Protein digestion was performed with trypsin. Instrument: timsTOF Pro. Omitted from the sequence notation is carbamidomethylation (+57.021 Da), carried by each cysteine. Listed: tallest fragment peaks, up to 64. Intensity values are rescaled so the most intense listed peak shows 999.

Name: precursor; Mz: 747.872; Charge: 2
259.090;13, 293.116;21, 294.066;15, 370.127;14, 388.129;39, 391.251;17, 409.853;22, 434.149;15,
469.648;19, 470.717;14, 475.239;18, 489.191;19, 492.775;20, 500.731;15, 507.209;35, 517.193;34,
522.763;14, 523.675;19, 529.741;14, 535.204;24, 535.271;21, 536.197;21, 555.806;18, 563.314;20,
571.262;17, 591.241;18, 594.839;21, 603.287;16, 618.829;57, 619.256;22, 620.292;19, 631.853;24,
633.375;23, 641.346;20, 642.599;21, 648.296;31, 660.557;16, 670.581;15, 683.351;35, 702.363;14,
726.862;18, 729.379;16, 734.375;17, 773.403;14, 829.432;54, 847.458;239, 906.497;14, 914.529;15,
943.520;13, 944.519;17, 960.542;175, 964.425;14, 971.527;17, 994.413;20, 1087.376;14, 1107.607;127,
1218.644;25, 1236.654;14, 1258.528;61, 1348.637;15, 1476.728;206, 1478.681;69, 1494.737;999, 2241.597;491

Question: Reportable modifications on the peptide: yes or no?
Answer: No.

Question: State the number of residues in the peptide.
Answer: It contains 12 residues.

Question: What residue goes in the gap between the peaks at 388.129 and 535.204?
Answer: The distance between the peaks is 147.075, which fits the residue mass of phenylalanine (F), 147.068.

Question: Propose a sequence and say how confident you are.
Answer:
#1 EEEFLTNELSRK 99%

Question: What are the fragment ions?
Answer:
259.090  b2
370.127  b3-H2O
388.129  b3
507.209  a4
517.193  b4-H2O
535.204  b4
618.829  y10^2
620.292  a5
648.296  b5
683.351  y11^2
729.379  y6-NH3
829.432  y7-H2O
847.458  y7
943.520  y8-NH3
960.542  y8
1107.607  y9
1218.644  y10-H2O
1236.654  y10
1348.637  b11
1494.737  p

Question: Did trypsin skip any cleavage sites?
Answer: 1 skipped, after R11.